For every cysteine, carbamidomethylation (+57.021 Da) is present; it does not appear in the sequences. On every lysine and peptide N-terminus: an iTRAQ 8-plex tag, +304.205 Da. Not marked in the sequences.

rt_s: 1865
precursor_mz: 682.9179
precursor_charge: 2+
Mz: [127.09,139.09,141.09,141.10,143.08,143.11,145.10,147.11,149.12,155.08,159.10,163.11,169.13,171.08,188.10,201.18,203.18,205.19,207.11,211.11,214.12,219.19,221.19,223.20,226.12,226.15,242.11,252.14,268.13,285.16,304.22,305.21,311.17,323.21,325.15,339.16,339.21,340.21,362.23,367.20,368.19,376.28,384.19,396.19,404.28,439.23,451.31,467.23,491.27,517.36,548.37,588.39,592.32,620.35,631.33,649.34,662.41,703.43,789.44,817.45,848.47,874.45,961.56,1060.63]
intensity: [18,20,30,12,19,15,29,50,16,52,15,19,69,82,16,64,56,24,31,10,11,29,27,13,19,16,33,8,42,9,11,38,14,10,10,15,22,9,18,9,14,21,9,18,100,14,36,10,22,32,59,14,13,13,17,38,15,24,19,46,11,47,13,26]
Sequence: VLADNPK (98%)
Modified residues: only the fixed ones; Chemical formula: C47[13C]14H105N15[15N]2O17; Calculated mass: 1363.8285 Da; Precursor error: -5.3 ppm; Explained intensity: 22%; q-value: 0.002; Neutral mass: 1363.821 Da; Stretches of unproven order: none
Annotation: 305.21 is intact tag, 376.28 is a1, 404.28 is b1, 451.31 is y1, 517.36 is b2, 548.37 is y2, 588.39 is b3, 662.41 is y3, 703.43 is b4, 848.47 is y5, 961.56 is y6

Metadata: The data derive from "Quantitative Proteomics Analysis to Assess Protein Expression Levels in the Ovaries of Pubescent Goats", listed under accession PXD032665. Sample source (organism): Capra hircus. Sample conditions: strain: Anhui white goat; material: ovary; itraq mix: prepubertal and pubertal ovaries. The digesting enzyme was trypsin. The peptides were measured on Q Exactive HF.